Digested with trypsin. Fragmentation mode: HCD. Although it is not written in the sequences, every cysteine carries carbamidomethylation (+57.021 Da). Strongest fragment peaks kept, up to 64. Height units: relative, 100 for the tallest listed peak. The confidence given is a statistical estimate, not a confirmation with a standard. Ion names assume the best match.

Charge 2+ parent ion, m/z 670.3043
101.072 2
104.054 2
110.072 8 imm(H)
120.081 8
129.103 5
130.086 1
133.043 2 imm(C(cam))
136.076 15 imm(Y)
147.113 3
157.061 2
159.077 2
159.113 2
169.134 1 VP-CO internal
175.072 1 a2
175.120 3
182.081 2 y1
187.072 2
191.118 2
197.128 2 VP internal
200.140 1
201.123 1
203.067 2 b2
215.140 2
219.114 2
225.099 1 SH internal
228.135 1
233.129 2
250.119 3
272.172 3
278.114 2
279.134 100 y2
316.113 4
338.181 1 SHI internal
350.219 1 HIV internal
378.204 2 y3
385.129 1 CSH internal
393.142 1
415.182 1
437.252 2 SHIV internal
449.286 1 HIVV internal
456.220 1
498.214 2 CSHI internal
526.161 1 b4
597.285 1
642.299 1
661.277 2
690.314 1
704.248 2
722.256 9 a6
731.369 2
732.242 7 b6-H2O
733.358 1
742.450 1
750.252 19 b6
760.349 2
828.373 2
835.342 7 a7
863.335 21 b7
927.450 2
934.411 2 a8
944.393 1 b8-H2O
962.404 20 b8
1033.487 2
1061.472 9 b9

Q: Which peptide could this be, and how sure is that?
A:
1. SDYCSHIVVPY, probability 0.99

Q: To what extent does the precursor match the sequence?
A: +1.9 ppm, based on a calculated m/z of 670.3030.